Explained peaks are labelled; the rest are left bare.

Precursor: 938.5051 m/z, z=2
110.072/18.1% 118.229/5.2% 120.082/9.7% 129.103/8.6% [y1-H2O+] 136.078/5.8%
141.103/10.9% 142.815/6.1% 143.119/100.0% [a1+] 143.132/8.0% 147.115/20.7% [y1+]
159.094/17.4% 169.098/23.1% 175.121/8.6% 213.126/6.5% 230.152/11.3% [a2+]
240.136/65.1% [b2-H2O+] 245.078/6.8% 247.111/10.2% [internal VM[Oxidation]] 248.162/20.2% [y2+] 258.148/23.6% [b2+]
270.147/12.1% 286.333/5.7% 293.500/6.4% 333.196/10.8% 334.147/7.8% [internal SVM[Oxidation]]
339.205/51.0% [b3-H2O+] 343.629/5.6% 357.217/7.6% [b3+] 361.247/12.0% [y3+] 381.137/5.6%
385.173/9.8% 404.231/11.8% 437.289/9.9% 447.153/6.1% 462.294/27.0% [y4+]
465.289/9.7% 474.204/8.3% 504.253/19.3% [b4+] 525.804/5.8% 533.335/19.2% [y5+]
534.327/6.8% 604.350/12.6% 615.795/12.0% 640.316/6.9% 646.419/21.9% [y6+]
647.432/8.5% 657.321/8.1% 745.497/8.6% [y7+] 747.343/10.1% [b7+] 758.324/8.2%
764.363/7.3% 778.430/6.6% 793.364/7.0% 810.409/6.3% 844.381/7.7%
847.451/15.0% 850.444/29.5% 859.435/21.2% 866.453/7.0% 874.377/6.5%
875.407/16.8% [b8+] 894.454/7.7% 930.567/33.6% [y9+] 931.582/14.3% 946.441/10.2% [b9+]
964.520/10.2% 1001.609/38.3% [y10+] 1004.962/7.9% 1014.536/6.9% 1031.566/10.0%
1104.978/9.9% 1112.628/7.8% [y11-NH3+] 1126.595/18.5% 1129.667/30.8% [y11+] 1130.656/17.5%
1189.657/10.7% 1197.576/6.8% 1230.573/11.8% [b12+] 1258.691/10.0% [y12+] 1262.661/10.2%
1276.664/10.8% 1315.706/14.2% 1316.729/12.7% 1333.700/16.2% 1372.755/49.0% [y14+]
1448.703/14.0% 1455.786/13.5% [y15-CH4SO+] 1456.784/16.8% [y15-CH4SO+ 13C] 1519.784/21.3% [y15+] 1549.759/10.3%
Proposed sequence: [Carbamidomethyl]-ISVM[Oxidation]GGEQAANVLATITK
Certainty: 0.70
Neutral mass: 1874.996 Da

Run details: The origin of the sample is Homo sapiens. Recorded for this sample: material: RNA pull-down eluate; treatment: bait: biotinylated antisense HILPS RNA (control). Enzyme: trypsin. The instrument was Q Exactive, and the fragmentation method was HCD.